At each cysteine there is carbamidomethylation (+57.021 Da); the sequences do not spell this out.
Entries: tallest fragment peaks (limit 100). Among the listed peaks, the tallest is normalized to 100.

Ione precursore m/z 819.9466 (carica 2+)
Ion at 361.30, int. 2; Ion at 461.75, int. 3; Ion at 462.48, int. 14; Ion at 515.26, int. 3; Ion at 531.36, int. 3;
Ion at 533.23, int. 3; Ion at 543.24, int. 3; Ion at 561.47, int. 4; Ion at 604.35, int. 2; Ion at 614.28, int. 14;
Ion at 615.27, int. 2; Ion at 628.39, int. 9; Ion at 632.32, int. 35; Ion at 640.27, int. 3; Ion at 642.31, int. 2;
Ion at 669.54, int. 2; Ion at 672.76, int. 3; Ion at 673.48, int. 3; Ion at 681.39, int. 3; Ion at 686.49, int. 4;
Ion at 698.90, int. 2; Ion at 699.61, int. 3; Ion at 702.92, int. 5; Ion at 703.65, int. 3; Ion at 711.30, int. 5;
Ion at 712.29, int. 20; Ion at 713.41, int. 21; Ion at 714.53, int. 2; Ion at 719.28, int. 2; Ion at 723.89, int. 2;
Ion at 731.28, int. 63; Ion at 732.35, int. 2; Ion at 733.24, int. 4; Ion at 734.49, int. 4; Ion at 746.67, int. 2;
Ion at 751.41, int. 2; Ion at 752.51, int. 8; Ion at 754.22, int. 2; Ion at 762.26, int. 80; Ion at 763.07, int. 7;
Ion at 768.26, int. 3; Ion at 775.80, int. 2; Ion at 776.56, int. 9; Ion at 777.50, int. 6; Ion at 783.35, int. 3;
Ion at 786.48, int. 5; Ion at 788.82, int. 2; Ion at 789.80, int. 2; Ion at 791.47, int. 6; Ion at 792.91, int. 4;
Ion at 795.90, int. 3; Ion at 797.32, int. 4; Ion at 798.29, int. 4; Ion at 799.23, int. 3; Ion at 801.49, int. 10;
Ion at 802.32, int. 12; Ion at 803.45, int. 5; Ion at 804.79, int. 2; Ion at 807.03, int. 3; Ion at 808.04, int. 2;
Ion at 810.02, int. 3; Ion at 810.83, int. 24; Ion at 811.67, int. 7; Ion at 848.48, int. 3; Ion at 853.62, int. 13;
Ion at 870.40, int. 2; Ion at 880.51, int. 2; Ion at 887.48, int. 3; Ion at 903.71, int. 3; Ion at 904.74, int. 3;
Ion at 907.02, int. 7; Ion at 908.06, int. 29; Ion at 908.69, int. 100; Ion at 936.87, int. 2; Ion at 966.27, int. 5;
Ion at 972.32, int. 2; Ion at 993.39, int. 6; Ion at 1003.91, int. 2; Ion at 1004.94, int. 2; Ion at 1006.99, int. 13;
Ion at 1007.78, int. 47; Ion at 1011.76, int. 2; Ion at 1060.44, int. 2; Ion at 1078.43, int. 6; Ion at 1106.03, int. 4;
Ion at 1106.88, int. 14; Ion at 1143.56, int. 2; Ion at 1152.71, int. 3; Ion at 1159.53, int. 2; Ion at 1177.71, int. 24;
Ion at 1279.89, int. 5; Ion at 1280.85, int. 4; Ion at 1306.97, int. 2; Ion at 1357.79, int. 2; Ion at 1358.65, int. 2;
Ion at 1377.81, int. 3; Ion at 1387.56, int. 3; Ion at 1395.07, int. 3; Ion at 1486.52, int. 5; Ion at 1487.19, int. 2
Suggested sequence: TCAEAVVPSYVPIVK[Label:13C(6)] (confidence 99%)
Modified residues: a heavy SILAC label on K15 | Elemental formula: C68[13C]6H121N17O22S | Share of listed intensity explained: 47% | Backbone bonds with an ion: 7 of 14 | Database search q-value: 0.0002 | From protein: Oxygen-dependent coproporphyrinogen-III oxidase, mitochondrial (Cpox, P36552) | Position in protein: 345-359 | Neutral mass: 1637.879 Da | Residues whose order the peaks leave open: T1-C2, E4-A5, P8-Y10, P12-K15
Annotated peaks: 908.69: y8, 731.28: b7, 1007.78: y9, 632.32: b6, 810.83: p-18^2+, 1177.71: b11 or y11, 713.41: b7-18, 614.28: b6-18, 1106.88: y10, 462.48: y4, 561.47: y5, 533.23: b5, 515.26: b5-18, 1377.81: y13, 732.35: b7 isotope, 714.53: b7-18 isotope, 1306.97: y12, 604.35: a6, 615.27: b6-18 isotope

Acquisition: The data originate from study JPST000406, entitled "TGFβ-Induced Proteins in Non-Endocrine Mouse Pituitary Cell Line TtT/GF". Sample from Mus musculus. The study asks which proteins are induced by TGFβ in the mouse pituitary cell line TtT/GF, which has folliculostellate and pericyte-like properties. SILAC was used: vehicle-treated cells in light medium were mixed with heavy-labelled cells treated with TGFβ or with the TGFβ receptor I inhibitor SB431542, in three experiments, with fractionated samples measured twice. Recorded for this sample: strain: TtT/GF; material: cultured cells; silac mix: vehicle (light) and SB431542 TGFβ receptor I inhibitor (heavy); fraction: fraction 23. Digestion protease: trypsin. Note that the instrument was LTQ Orbitrap. Fragments were measured at unit resolution, so match them within 0.5 m/z.